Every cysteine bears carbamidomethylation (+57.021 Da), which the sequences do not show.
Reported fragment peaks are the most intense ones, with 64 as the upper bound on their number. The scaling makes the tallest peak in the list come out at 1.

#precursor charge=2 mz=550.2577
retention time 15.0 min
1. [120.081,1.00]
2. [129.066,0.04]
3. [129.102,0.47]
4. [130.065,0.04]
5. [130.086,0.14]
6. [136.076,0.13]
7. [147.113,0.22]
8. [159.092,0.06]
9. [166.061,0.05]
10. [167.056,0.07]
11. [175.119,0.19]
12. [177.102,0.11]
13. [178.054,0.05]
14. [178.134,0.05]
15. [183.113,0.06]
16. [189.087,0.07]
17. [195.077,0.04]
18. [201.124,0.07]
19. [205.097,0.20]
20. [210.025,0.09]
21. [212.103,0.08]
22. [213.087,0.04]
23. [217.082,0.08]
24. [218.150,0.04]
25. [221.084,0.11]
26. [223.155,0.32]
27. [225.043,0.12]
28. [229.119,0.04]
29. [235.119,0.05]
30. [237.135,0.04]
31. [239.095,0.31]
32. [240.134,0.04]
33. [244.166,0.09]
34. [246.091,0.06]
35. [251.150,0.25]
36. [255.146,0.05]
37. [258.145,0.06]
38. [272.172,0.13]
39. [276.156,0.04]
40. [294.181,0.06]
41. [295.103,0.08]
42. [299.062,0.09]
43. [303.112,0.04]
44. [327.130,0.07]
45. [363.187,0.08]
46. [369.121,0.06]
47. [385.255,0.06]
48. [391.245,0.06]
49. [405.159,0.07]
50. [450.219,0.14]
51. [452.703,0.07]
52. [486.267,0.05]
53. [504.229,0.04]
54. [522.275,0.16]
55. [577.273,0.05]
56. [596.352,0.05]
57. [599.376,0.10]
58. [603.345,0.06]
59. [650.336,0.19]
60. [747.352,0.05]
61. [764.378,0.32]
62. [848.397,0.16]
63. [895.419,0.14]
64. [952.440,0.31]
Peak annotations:
y1: 147.113
y2: 276.156
y3: 363.187
y4: 450.219
y6: 650.336
y7: 764.378
y8: 895.419
y9: 952.440
b2: 205.097
y1-H2O: 129.102
y1-NH3: 130.086
y2-H2O: 258.145
y7-NH3: 747.352
a2: 177.102
internal-GMN: 303.112
internal-TSSE: 405.159
immonium F: 120.081
Proposed sequence: FGMNVTSSEK
Match confidence: 99%
Alternative assignments: none close
Mods: none
Molecular formula: C46H74N12O17S
Theoretical neutral mass: 1098.5016 Da
Mass error: -0.6 ppm
Matched intensity: 46%
Bonds covered: 8 of 9
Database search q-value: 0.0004
Organism: Homo sapiens
Neutral mass: 1098.501 Da

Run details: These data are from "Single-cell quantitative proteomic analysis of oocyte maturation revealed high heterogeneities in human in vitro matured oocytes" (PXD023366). Source species: Homo sapiens. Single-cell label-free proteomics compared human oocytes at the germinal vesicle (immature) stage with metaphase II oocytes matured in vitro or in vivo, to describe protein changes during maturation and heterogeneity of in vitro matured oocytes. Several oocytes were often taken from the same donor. Sample conditions: material: oocyte (single cell); time: metaphase II; treatment: in vivo maturation. Digest: trypsin. Instrument: Q Exactive HF; fragmentation: HCD.